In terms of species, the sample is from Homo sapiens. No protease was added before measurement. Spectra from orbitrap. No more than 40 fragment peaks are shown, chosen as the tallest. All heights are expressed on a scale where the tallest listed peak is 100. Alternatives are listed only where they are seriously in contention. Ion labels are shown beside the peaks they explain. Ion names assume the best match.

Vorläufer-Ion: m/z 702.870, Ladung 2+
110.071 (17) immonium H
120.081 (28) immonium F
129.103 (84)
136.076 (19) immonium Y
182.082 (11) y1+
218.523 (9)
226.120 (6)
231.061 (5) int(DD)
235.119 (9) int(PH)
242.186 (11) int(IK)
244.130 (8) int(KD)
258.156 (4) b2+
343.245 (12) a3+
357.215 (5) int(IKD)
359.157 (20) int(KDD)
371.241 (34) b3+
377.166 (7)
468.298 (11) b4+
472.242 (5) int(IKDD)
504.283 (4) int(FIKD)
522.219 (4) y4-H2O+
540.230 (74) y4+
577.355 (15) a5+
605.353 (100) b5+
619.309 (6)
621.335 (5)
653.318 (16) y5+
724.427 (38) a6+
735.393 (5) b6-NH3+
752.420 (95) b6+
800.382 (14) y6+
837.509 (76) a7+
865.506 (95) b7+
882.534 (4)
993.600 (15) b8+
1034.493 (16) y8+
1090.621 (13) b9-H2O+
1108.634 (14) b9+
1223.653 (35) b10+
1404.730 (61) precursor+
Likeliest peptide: RTLPHFIKDDY
How sure: 99%
Modifications: none
Molecular formula: C65H97N17O18
Calculated monoisotopic mass: 1403.7197 Da
Share of listed intensity explained: 88%
Residues the ladder does not order: R1-T2